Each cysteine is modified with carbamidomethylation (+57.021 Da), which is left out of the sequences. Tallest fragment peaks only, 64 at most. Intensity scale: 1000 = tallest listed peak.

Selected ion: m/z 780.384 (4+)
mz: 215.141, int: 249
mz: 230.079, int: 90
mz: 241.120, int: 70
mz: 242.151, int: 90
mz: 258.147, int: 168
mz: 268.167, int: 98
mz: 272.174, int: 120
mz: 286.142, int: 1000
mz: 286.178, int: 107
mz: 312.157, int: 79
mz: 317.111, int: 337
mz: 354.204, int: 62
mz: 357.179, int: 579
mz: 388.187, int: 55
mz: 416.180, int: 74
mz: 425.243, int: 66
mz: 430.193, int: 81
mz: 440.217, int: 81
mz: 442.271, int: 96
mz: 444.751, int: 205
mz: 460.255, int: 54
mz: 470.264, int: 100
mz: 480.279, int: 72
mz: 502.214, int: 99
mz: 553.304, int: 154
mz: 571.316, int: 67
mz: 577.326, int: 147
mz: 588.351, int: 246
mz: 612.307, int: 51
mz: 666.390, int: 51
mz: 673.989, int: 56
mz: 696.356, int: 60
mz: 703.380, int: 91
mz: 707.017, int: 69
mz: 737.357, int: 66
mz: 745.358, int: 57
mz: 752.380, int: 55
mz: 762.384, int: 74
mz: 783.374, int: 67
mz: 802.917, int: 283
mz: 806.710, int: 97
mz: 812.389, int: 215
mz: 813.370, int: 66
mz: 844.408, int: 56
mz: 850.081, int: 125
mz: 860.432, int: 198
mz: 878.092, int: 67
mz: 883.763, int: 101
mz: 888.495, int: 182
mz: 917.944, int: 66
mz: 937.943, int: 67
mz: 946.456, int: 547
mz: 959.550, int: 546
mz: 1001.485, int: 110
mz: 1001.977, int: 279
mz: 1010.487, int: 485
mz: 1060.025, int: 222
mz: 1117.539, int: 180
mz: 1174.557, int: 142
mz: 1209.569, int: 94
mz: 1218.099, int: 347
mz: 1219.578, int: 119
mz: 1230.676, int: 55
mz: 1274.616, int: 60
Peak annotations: {"int. LT": 215.14, "int. ND": 230.08, "int. GLA": 242.15, "a(3)": 258.15, "int. ALT-H2O": 268.17, "y(2)": 272.17, "b(3)": 286.14, "int. ALT": 286.18, "int. SND": 317.11, "b(4)": 357.18, "int. SNDV": 416.18, "a(5)": 442.27, "y(8)++": 444.75, "y(4)": 460.26, "b(5)": 470.26, "b(6)-H2O": 553.30, "b(6)": 571.32, "y(5)": 588.35, "y(11)++": 612.31, "b(7)-H2O": 666.39, "y(19)+++": 673.99, "y(13)++": 696.36, "y(6)": 703.38, "y(20)+++": 707.02, "y(21)+++": 745.36, "y(22)+++": 783.37, "y(15)++": 802.92, "y(23)+++": 812.39, "b(25)+++": 844.41, "y(24)+++": 850.08, "y(16)++": 860.43, "y(25)+++": 883.76, "y(8)": 888.50, "y(17)++": 917.94, "y(18)-NH3++": 937.94, "y(18)++": 946.46, "y(19)-H2O++": 1001.49, "y(19)-NH3++": 1001.98, "y(19)++": 1010.49, "y(20)++": 1060.03, "y(21)++": 1117.54, "y(22)++": 1174.56, "y(23)-NH3++": 1209.57, "y(24)++": 1274.62}
First choice: DGLALTLSNDVQGDDGRPAYGDGKDKTSPR
P(correct): 0.99
Lower-ranked matches: none found
PTMs: none
Formula: C129H208N40O50
Matched intensity: 77%
Backbone bonds with an ion: 20 of 29
Measured neutral mass: 3117.507 Da

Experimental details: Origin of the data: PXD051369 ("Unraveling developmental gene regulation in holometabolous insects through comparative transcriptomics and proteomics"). The sample was sourced from Bombyx mori. Conditions of this sample: material: whole animal; time: egg, freshly laid (white); stage: egg. Digestion protease: trypsin. The spectra come from Orbitrap Exploris 480, and fragmentation was by HCD.